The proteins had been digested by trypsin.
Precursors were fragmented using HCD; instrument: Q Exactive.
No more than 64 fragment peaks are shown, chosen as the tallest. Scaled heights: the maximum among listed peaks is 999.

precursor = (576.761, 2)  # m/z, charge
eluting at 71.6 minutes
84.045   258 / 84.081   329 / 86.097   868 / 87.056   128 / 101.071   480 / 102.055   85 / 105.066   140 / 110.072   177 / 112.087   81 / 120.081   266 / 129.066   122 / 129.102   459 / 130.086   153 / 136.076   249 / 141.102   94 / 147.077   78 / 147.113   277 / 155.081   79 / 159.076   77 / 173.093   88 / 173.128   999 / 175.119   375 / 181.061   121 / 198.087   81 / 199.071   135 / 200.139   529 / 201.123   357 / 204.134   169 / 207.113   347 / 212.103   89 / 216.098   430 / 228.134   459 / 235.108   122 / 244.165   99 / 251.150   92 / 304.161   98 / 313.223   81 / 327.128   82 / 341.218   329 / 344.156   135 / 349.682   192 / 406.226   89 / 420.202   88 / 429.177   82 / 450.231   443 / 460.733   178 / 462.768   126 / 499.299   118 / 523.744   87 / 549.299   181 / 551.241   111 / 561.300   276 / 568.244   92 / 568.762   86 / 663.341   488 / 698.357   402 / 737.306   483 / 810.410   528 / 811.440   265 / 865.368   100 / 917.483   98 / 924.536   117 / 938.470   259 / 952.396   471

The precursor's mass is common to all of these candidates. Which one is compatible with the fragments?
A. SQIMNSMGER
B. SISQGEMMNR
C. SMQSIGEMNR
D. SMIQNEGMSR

Candidate B, SISQGEMMNR. In terms of matched b and y ions, the counts are 3 for A, 7 for B, 2 for C and 1 for D.

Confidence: confident, 99%
Peak labels:
175.119: y1
420.202: y3
551.241: y4
737.306: y6
865.368: y7
952.396: y8
201.123: b2
173.128: a2
568.244: parent-NH3^2
84.045: imm E-H2O
86.097: imm L/I
87.056: imm N
101.071: imm Q
102.055: imm E
112.087: imm R-NH3
Another precursor seems to contribute: TNQFNVSTSR/2 at m/z 577.28, with b2 216.098, b3 344.156, y4 450.231, y5 549.299, y6 663.341, y7 810.410, y8 938.470